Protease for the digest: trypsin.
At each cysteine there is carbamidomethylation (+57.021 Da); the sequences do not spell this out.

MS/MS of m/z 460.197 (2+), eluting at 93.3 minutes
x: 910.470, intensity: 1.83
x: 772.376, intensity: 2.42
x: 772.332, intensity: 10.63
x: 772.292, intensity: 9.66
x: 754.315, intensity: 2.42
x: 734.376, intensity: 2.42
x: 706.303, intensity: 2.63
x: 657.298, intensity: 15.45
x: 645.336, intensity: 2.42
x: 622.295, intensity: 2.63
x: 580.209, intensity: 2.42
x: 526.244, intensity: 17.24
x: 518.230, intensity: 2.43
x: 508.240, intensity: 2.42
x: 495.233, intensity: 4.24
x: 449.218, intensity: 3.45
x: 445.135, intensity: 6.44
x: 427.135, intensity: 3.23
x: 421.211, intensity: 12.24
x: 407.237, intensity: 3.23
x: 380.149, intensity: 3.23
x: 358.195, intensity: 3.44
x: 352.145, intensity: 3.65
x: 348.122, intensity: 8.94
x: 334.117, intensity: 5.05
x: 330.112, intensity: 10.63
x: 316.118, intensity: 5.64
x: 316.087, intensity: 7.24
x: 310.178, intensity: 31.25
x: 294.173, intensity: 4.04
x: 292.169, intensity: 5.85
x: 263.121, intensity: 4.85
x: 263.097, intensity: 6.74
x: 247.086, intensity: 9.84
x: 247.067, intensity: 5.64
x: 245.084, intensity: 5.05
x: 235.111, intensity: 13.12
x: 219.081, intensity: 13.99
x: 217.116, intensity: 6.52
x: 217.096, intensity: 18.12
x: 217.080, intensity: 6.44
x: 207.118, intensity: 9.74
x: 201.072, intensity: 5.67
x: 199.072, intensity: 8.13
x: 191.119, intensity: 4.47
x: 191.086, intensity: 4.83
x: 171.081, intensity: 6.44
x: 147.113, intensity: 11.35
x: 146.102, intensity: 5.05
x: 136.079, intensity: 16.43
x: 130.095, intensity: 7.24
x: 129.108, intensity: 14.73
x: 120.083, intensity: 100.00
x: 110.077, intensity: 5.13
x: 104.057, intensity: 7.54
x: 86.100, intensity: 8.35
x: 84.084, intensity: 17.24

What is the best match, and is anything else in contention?
#1 FDMSEYK [0.98]

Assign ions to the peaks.
Imm-F (120.083) | Imm-Y (136.079) | y1 (147.113) | int. MS-CO (191.086) | int. MS-H2O (201.072) | int. MS (219.081) | a2 (235.111) | y2-H2O (292.169) | y2 (310.178) | int. SEY (380.149) | y3-H2O (421.211) | y4-H2O (508.240) | y4 (526.244) | y5 (657.298) | y6-H2O (754.315) | y6 (772.332)

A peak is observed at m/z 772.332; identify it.
m/z 772.332 is assigned as y6, that is, the last 6 residues (DMSEYK), charge 1+.

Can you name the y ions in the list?
y1, y2, y4, y5 and y6.

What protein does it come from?
Chaperone protein ClpB (EGW01_01680, A0A3N5D3P5, Helicobacter pylori), residues 508 to 514; it is shared, with other genes numbering 33.